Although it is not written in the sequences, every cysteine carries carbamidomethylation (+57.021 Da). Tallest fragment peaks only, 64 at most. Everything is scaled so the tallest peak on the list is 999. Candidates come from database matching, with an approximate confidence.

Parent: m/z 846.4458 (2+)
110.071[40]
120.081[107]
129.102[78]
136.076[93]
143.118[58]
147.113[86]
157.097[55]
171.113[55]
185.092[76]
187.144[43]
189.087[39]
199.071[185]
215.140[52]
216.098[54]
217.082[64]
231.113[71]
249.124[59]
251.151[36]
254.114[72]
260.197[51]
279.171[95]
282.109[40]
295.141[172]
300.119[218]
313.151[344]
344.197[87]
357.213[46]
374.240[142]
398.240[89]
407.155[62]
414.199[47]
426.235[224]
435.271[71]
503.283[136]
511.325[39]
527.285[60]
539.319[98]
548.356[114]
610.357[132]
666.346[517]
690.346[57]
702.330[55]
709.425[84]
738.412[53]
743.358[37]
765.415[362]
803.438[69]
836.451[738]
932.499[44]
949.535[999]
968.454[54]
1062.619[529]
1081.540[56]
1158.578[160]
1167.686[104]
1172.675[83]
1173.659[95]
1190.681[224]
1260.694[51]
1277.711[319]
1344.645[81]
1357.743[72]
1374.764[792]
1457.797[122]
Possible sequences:
1. DTTPSQILAVYENLK | secure
Modifications: none; Explained intensity: 80%; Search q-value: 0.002; Neutral mass: 1690.877 Da
Fragment ions:
110.071[40] n/a
120.081[107] n/a
129.102[78] y_1-18
136.076[93] imm. Y
143.118[58] internal AV-28
147.113[86] y_1
157.097[55] internal PS-28
171.113[55] internal AV
185.092[76] internal PS
187.144[43] n/a
189.087[39] a_2
199.071[185] b_2-18
215.140[52] n/a
216.098[54] internal SQ
217.082[64] b_2
231.113[71] n/a
249.124[59] n/a
251.151[36] n/a
254.114[72] n/a
260.197[51] y_2
279.171[95] n/a
282.109[40] n/a
295.141[172] internal PSQ-18
300.119[218] b_3-18
313.151[344] internal PSQ
344.197[87] n/a
357.213[46] y_3-17
374.240[142] y_3
398.240[89] n/a
407.155[62] internal YEN
414.199[47] internal TPSQ
426.235[224] internal PSQI
435.271[71] n/a
503.283[136] y_4
511.325[39] n/a
527.285[60] n/a
539.319[98] internal PSQIL
548.356[114] n/a
610.357[132] internal PSQILA
666.346[517] y_5
690.346[57] n/a
702.330[55] n/a
709.425[84] n/a
738.412[53] y_13^2
743.358[37] b_7
765.415[362] y_6
803.438[69] n/a
836.451[738] y_7
932.499[44] n/a
949.535[999] y_8
968.454[54] n/a
1062.619[529] y_9
1081.540[56] n/a
1158.578[160] n/a
1167.686[104] n/a
1172.675[83] y_10-18
1173.659[95] y_10-17
1190.681[224] y_10
1260.694[51] y_11-17
1277.711[319] y_11
1344.645[81] n/a
1357.743[72] y_12-17
1374.764[792] y_12
1457.797[122] y_13-18

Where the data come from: Digest: trypsin. Note that the instrument was Orbitrap Exploris 480.